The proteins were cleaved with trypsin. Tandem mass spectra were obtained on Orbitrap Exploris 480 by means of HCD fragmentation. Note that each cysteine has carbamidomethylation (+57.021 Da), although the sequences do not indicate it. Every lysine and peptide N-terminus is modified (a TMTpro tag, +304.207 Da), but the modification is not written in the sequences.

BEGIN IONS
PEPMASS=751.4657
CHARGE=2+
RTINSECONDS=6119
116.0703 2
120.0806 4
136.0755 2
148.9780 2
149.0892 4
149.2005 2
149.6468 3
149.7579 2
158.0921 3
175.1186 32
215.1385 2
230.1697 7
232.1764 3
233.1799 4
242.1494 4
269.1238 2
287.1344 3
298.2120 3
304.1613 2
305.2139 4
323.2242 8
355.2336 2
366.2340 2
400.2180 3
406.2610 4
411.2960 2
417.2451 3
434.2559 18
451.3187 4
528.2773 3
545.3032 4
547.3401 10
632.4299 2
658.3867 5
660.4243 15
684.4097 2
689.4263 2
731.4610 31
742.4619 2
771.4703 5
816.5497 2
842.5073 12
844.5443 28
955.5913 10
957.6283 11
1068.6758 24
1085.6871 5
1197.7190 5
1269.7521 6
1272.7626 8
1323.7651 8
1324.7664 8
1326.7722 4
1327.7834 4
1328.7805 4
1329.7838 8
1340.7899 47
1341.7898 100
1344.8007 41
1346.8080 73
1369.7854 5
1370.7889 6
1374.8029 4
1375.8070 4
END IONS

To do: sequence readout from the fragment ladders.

The precursor at m/z 751.4657, charge 2+, has a neutral mass of 1500.917 Da.

With water plus a proton (19.018) as the starting point, the y ladder from the C-terminus reads:
y1 175.1186: +156.1008 = R
y2 304.1613: +129.0427 = E
y3 417.2451: +113.0838 = L/I
y4 545.3032: +128.0581 = Q
y5 658.3867: +113.0835 = L/I
y6 771.4703: +113.0836 = L/I
y7 842.5073: +71.0370 = A
y8 955.5913: +113.0840 = L/I
y9 1068.6758: +113.0845 = L/I
Step from the last y ion to MH+: 433.25 = E with the terminal +304.21

b series, N-terminal residue first, counted from a proton (1.007):
b1 434.2559: +433.2486 = E with the terminal +304.21
b2 547.3401: +113.0842 = L/I
b3 660.4243: +113.0842 = L/I
b4 731.4610: +71.0367 = A
b5 844.5443: +113.0833 = L/I
b6 957.6283: +113.0840 = L/I
b7 1085.6871: +128.0588 = Q
Last b ion to MH+ minus water: 398.23 = unidentified residues

The peptide ELLALIQLER is the match, with a theoretical mass of 1500.920 Da. Note that the steps do not separate L from I.

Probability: 99%
Ion assignments:
y1-NH3	158.0921
y1	175.1186
y2-NH3	287.1344
int LLA	298.2120
y2	304.1613
cleaved tag	305.2139
int LIQ	355.2336
y3-NH3	400.2180
a1	406.2610
int LLAL	411.2960
y3	417.2451
b1	434.2559
y4-NH3	528.2773
y4	545.3032
b2	547.3401
a3	632.4299
y5	658.3867
b3	660.4243
b4	731.4610
precursor-H2O++	742.4619
y6	771.4703
a5	816.5497
y7	842.5073
b5	844.5443
y8	955.5913
b6	957.6283
y9	1068.6758
b7	1085.6871